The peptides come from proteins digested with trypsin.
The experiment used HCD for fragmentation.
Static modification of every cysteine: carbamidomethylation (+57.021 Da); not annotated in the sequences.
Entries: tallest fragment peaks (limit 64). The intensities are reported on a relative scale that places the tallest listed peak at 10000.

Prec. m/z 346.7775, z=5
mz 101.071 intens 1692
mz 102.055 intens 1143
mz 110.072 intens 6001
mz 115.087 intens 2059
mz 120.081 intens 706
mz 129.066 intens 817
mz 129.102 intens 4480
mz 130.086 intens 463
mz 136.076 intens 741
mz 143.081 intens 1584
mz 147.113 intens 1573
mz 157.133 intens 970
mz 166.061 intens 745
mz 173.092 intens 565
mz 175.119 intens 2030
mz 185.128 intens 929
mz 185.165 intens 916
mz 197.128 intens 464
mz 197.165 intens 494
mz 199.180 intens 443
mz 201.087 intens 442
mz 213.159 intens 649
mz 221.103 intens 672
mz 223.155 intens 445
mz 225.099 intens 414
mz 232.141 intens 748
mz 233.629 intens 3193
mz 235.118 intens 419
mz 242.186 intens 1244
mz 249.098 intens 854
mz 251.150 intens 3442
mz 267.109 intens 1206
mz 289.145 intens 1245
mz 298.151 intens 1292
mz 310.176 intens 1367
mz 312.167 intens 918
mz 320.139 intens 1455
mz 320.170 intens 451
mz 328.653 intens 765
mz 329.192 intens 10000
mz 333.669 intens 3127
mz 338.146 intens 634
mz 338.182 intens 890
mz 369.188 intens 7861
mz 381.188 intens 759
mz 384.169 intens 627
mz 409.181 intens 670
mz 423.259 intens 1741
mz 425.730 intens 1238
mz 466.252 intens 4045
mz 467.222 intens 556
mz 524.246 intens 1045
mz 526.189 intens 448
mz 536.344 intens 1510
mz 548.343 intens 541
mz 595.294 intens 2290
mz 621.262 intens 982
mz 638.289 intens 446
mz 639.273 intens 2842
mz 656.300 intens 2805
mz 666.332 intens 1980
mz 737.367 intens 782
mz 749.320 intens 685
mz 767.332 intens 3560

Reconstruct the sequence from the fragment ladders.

The uncharged mass of the precursor at m/z 346.7775 (5+) is 1728.851 Da.

y series (read from the C-terminus; start 19.018, water plus a proton):
y1 175.119: +156.101 = R
y2 232.141: +57.022 = G
y3 329.192: +97.051 = P
y4 466.252: +137.060 = H
y5 595.294: +129.042 = E
y6 666.332: +71.038 = A
y7 737.367: +71.035 = A
Final y -> MH+: 992.49 = an unread stretch

b ladder from the N-terminus, baseline proton = 1.007:
b2 251.150: +250.143 = a gap that could be H + L/I
b3 338.182: +87.032 = S
b4 467.222: +129.040 = E
b5 524.246: +57.024 = G
b6 639.273: +115.027 = D
b7 767.332: +128.059 = Q

Given the precursor mass, the b ion at 767.332 and the y ion at 737.367 break bonds that are 226.17 apart: perhaps L/I + L/I

So far the sequence reads [250.143]SEGDQ[226.17]AAEHPGR, with masses in place of the unread parts.

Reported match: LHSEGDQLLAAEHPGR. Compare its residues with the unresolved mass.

250.143 = LH (calculated 250.143)
226.17 = LL (calculated 226.168)
Total: 1728.854 Da calculated, 1728.851 Da from the precursor.

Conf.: secure, 99%
Fragment annotation:
175.119 y1 +R
232.141 y2 +G
329.192 y3 +P
466.252 y4 +H
233.629 y4++
595.294 y5 +E
298.151 y5++
666.332 y6 +A
333.669 y6++
737.367 y7 +A
369.188 y7++
425.730 y8++ +L
251.150 b2 +LH
338.182 b3 +S
467.222 b4 +E
524.246 b5 +G
639.273 b6 +D
320.139 b6++
767.332 b7 +Q
384.169 b7++
312.167 y3-NH3
289.145 y5-H2O++
320.170 b3-H2O
621.262 b6-H2O
749.320 b7-H2O
223.155 a2
115.087 AA-CO internal
143.081 AA internal
157.133 LA-CO internal
173.092 AE-CO internal
185.128 LA internal
201.087 AE internal
225.099 HS internal
235.118 HP internal
249.098 EH-H2O internal
267.109 EH internal
338.146 AEH internal
409.181 AAEH internal
101.071 Q immonium
102.055 E immonium
110.072 H immonium